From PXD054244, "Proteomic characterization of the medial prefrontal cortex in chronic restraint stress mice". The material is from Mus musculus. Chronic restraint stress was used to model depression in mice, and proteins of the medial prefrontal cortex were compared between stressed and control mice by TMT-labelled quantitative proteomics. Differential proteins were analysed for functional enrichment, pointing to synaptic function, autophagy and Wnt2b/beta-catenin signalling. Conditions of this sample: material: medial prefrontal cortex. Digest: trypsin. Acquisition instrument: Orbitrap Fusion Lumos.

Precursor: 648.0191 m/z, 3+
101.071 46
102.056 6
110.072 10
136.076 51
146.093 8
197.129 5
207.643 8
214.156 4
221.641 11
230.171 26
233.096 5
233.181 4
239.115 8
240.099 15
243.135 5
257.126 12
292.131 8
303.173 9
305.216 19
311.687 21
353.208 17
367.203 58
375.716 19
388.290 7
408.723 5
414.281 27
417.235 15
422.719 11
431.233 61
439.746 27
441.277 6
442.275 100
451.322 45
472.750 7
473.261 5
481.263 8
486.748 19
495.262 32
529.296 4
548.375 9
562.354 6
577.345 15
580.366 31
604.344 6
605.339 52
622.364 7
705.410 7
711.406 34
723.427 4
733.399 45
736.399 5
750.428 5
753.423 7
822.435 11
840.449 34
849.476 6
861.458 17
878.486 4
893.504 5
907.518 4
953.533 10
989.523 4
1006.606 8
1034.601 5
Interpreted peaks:
101.071: immonium Q
102.056: immonium E
110.072: immonium H
136.076: immonium Y
221.641: b1^2+
243.135: int. IE
257.126: int. QQ
292.131: int. YQ
303.173: b2^2+
305.216: whole tag
367.203: b3^2+
414.281: a1
422.719: b4-NH3^2+
431.233: b4^2+
442.275: b1
451.322: y1
486.748: b5-NH3^2+
495.262: b5^2+
562.354: y2-H2O
577.345: a2
580.366: y2
605.339: b2
705.410: a3
711.406: y3
733.399: b3
822.435: y4-H2O
840.449: y4
861.458: b4
953.533: y5
989.523: b5
Candidate: [TMTpro]-HYQQQIEMEK[TMTpro] - high, 99%
Precursor error: +4.1 ppm
Explained intensity: 73%
Source protein: Sushi domain containing 5 (Susd5, G3UW60)
Taxon: Mus musculus
Stretches of unproven order: none